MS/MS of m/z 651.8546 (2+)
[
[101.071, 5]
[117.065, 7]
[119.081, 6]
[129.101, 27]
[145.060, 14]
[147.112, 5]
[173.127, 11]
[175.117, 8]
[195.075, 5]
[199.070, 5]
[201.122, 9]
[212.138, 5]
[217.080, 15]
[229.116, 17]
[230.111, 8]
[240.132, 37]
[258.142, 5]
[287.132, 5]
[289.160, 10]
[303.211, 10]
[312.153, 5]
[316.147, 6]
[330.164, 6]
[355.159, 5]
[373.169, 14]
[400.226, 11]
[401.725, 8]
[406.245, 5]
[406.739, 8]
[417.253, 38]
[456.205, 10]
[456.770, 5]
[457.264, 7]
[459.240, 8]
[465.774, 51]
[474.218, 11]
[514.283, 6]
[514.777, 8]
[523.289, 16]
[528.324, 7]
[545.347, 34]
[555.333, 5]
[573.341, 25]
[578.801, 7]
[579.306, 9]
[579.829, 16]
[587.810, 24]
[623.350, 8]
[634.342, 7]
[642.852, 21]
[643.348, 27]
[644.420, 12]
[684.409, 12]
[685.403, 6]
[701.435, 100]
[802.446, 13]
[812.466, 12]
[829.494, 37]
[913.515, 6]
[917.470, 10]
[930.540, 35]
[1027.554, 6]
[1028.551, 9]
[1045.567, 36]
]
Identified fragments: 101.071 imm. Q, 117.065 a2, 129.101 y1-H2O, 145.060 b2, 147.112 y1, 173.127 internal SL-CO, 199.070 internal DT-H2O, 201.122 internal SL, 217.080 internal DT, 229.116 internal LD, 230.111 internal TQ, 240.132 b3-H2O, 258.142 b3, 287.132 internal TQG, 303.211 y2, 312.153 internal LDT-H2O, 316.147 internal SLD, 330.164 internal LDT, 355.159 b4-H2O, 373.169 b4, 400.226 y3-NH3, 406.739 y7-NH3²⁺, 417.253 y3, 456.205 b5-H2O, 456.770 y8-H2O²⁺, 457.264 y8-NH3²⁺, 465.774 y8²⁺, 474.218 b5, 514.283 y9-H2O²⁺, 514.777 y9-NH3²⁺, 523.289 y9²⁺, 528.324 y4-NH3, 545.347 y4, 578.801 b11²⁺, 579.306 b11²⁺ isotope, 579.829 y10²⁺, 623.350 y11²⁺, 642.852 precursor-H2O²⁺, 643.348 precursor-NH3²⁺, 644.420 y5, 684.409 y6-NH3, 701.435 y6, 812.466 y7-NH3, 829.494 y7, 913.515 y8-NH3, 930.540 y8, 1027.554 y9-H2O, 1045.567 y9
Interpretation: GSLDTQGVKNRK
Probability correct: 0.99
Molecular formula: C53H95N19O19
Precursor error: -8.1 ppm
Source protein: Small ribosomal subunit protein uS12 (rpsL, P0A4A3)
Taxon: Streptomyces coelicolor
Observed mass: 1301.695 Da
Order not shown by the fragments: none

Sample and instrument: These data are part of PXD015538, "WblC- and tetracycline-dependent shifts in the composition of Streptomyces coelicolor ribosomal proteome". The sample was prepared from Streptomyces coelicolor A3(2). The study tests whether the antibiotic-responsive transcription factor WblC (WhiB7) changes the protein composition of ribosomes during tetracycline stress in Streptomyces coelicolor. 70S ribosome fractions from untreated wild type, tetracycline-treated wild type and tetracycline-treated ΔwblC cells were compared by label-free quantitative proteomics. Conditions of this sample: strain: A3(2); material: 70S ribosome fraction; genotype: wild type; treatment: untreated. The peptides result from digestion with trypsin. The instrument in this experiment was Q Exactive; ions were fragmented by HCD.